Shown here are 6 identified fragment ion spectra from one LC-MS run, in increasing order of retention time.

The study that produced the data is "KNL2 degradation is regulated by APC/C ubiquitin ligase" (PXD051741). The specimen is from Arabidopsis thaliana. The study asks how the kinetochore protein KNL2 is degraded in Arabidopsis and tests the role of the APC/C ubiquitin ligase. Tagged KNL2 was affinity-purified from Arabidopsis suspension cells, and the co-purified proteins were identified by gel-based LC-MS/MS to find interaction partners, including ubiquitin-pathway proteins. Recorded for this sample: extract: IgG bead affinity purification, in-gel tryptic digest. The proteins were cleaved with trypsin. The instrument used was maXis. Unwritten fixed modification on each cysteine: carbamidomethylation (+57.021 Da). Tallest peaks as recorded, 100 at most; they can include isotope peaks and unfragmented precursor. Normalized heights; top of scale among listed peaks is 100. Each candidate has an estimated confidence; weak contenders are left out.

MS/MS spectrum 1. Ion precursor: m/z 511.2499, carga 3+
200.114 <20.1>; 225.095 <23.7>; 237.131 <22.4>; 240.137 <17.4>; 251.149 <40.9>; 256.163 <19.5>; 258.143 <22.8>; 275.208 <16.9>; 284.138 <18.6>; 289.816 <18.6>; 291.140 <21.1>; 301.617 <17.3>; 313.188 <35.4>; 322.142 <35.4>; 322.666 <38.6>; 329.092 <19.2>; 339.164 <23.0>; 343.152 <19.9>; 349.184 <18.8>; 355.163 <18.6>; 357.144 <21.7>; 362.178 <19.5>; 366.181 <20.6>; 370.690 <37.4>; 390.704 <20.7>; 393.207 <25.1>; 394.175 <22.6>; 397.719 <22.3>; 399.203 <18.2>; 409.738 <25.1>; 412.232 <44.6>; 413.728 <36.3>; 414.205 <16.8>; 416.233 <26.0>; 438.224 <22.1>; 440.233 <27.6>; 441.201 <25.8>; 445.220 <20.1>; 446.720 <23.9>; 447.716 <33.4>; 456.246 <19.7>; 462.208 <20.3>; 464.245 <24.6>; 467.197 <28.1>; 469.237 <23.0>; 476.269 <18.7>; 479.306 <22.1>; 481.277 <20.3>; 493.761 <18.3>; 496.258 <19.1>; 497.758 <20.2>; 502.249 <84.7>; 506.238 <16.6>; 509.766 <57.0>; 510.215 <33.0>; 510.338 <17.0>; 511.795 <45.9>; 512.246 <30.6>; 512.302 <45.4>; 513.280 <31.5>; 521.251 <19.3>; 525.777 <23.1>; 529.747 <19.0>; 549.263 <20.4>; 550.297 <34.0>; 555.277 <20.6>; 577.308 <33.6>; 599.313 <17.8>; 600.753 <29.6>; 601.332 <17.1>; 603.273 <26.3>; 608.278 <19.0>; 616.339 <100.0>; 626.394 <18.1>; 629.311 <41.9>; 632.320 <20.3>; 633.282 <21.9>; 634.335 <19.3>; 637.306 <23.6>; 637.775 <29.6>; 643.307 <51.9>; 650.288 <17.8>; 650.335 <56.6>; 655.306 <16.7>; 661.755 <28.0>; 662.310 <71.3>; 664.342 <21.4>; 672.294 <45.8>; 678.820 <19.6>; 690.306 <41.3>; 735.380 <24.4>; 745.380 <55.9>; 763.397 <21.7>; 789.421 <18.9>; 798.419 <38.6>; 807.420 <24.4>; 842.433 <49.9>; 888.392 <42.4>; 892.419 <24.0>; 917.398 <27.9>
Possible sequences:
#1 RTEESSPEINVDR	0.90
Share of listed intensity explained: 16%
Residues the ladder does not order: R1-S5, I9-R13
Peaks accounted for: 616.339 [y5]; 745.380 [y6]; 842.433 [y7]; 603.273 [b5]; 690.306 [b6]; 394.175 [b7(2+)]; 599.313 [y5-NH3]; 672.294 [b6-H2O]; 506.238 [b9-H2O(2+)]; 662.310 [a6]

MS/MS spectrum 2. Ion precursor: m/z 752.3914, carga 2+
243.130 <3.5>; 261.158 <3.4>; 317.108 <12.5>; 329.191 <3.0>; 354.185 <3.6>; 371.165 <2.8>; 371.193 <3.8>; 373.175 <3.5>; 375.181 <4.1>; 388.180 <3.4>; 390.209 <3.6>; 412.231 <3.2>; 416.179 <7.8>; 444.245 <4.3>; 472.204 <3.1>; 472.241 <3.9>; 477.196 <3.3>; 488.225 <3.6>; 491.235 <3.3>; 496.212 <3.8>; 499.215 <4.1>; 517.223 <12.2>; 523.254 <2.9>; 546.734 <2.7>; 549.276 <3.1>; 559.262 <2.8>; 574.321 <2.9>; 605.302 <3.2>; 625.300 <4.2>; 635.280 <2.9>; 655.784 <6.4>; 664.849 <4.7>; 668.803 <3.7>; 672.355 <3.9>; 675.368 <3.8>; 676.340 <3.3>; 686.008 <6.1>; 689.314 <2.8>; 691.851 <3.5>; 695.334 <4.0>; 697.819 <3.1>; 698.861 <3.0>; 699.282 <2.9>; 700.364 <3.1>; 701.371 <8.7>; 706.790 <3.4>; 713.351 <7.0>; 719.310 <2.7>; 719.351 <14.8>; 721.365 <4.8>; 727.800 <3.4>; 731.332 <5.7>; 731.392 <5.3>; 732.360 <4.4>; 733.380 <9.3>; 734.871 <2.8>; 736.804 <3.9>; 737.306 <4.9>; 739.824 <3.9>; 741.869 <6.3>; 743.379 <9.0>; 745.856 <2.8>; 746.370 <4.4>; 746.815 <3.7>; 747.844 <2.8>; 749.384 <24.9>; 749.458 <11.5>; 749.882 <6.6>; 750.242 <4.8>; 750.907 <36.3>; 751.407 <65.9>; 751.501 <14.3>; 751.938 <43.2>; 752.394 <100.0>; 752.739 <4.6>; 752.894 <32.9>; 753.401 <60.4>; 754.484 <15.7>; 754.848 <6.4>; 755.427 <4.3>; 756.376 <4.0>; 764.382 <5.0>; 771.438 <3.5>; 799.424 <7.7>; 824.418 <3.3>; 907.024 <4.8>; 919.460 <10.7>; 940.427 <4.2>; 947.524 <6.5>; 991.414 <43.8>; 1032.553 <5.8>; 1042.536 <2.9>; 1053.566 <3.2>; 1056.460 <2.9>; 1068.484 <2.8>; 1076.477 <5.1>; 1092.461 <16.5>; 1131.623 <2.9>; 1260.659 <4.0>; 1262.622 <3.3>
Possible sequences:
#1 DKEVISTWGVQNK	0.90
Share of listed intensity explained: 22%
Residues the ladder does not order: D1-K2, W8-Q11, N12-K13
Peaks accounted for: 261.158 [y2]; 731.392 [y6]; 919.460 [y8]; 1032.553 [y9]; 1131.623 [y10]; 1260.659 [y11]; 373.175 [b3]; 472.241 [b4]; 672.355 [b6]; 756.376 [b7-NH3]; 444.245 [a4]; 743.379 [precursor-H2O(2+)]; 752.394 [precursor(2+)]; 752.894 [precursor(2+)+i]

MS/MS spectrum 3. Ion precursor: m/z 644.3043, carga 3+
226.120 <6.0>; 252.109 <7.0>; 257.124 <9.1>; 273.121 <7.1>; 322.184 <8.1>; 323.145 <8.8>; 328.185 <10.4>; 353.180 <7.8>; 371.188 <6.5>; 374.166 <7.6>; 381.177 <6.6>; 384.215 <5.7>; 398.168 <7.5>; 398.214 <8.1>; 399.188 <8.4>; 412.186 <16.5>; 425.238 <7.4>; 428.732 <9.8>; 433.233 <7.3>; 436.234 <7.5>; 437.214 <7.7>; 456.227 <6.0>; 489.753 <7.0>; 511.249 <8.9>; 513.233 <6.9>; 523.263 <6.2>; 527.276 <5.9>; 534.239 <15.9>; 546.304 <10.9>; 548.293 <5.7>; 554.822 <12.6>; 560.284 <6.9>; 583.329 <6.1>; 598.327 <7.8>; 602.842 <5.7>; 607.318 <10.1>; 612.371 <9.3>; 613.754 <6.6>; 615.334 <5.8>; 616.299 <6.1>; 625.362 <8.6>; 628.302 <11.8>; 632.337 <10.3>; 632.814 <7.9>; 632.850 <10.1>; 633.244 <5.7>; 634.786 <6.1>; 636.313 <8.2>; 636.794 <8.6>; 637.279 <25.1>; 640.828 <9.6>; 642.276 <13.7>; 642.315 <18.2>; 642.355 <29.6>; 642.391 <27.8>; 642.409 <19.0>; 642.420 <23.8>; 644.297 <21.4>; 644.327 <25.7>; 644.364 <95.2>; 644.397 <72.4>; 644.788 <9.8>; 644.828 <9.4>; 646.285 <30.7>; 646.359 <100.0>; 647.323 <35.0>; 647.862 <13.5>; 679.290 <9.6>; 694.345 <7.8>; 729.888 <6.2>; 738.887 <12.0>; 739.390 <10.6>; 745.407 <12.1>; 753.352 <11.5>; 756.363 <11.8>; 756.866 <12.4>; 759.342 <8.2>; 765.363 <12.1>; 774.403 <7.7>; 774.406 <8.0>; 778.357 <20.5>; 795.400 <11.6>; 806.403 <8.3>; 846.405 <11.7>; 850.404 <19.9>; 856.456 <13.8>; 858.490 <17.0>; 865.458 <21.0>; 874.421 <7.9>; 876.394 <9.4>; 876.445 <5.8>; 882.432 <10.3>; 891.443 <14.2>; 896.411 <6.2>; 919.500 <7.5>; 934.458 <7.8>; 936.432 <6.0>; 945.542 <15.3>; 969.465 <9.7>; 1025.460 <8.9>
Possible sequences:
#1 SQGEPGVGGPTNPTESFNR	0.90
Share of listed intensity explained: 8%
Residues the ladder does not order: S1-G3, P5-N12, T14-E15, F17-R19
Peaks accounted for: 436.234 [y3]; 523.263 [y4]; 753.352 [y6]; 850.404 [y7]; 765.363 [y15(2+)]; 273.121 [b3]; 756.363 [y15-H2O(2+)]; 756.866 [y15-NH3(2+)]; 644.297 [precursor(3+)]

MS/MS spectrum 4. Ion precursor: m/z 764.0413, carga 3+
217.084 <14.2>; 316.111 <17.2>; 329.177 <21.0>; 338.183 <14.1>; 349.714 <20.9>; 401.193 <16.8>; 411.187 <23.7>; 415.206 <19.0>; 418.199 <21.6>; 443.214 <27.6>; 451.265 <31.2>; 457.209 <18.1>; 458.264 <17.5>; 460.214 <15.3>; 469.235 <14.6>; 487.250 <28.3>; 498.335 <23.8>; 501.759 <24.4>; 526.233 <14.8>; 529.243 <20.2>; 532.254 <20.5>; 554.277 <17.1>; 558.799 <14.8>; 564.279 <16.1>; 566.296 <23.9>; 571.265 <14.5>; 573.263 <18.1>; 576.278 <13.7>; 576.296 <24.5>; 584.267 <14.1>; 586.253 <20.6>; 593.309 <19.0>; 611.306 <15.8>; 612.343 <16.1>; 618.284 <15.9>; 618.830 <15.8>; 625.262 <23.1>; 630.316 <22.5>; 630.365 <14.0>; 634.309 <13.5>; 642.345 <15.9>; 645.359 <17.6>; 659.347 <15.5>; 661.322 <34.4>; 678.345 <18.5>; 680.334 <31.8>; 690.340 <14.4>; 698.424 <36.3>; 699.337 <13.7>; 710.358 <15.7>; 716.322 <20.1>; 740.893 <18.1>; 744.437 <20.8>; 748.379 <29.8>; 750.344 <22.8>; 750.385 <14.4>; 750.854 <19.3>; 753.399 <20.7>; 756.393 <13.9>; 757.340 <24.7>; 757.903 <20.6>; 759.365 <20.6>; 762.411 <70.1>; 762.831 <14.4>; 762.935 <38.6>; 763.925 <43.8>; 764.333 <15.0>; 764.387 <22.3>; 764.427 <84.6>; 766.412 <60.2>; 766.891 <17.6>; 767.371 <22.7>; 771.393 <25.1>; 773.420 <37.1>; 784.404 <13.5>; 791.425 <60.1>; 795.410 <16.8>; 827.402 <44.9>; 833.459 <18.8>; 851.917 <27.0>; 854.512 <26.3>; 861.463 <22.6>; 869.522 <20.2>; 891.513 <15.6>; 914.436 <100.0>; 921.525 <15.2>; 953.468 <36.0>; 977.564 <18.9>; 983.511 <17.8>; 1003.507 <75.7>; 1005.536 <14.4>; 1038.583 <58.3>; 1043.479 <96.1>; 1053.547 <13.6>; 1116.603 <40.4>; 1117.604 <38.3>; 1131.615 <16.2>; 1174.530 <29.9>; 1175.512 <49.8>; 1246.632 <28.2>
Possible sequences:
#1 TKFEATLPDIMESFNDLYR	0.99
Share of listed intensity explained: 28%
Residues the ladder does not order: T1-T6, P8-D9, Y18-R19
Peaks accounted for: 338.183 [y2]; 451.265 [y3]; 566.296 [y4]; 680.334 [y5]; 827.402 [y6]; 914.436 [y7]; 1043.479 [y8]; 750.344 [y12(2+)]; 678.345 [b6]; 791.425 [b7]; 1003.507 [b9]; 1116.603 [b10]; 558.799 [b10(2+)]; 661.322 [b6-NH3]; 773.420 [b7-H2O]; 457.209 [int. PDIM]; 586.253 [int. PDIME]; 1117.604 [b10+i]

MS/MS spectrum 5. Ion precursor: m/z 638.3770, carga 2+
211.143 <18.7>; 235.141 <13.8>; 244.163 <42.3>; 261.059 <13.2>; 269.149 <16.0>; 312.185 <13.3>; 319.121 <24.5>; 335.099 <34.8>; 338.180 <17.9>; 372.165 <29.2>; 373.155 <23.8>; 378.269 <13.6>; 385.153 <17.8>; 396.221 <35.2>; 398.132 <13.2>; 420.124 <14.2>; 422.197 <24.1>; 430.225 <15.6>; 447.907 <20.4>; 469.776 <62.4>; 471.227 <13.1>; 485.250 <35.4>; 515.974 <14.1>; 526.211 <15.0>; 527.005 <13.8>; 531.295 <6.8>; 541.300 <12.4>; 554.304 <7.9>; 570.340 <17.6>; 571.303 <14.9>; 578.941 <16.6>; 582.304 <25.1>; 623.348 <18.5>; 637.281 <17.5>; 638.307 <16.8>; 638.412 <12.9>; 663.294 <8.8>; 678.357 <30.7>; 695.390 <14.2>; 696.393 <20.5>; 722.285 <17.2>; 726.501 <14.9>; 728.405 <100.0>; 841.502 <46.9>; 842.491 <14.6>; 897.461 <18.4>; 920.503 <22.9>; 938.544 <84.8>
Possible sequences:
#1 [Gln->pyro-Glu]-QIIPLGQWLPK	0.90
Share of listed intensity explained: 43%
Residues the ladder does not order: Q1-I3, G6-L9, P10-K11
Peaks accounted for: 244.163 [y2]; 728.405 [y6]; 841.502 [y7]; 938.544 [y8]; 469.776 [y8(2+)]; 372.165 [int. GQW]; 396.221 [int. PLGQ]; 485.250 [int. LGQW]; 582.304 [int. PLGQW]; 695.390 [int. PLGQWL]

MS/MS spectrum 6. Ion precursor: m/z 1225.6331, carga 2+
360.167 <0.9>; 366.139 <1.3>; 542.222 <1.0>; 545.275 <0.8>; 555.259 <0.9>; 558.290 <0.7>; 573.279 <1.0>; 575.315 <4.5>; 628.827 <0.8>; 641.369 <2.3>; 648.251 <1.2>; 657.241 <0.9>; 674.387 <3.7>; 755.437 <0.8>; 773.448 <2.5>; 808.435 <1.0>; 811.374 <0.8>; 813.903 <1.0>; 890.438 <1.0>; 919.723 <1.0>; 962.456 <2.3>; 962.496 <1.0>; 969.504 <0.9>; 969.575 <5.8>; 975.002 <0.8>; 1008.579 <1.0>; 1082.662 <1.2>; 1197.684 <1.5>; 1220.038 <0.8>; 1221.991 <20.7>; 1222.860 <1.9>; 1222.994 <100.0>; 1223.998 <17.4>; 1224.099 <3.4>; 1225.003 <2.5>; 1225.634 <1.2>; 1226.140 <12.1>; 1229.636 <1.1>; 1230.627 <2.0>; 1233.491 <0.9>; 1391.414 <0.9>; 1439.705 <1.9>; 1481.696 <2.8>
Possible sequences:
#1 DSIWAFLEQYDLPVVVGSQVGK	0.90
Share of listed intensity explained: 13%
Residues the ladder does not order: D1-E8, Q9-Y10, P13-V14, G17-K22
Peaks accounted for: 575.315 [y6]; 674.387 [y7]; 773.448 [y8]; 969.575 [y10]; 1082.662 [y11]; 1197.684 [y12]; 962.456 [b8]; 1481.696 [b12]; 558.290 [y6-NH3]; 755.437 [y8-H2O]; 555.259 [b5-H2O]; 1225.634 [precursor(2+)]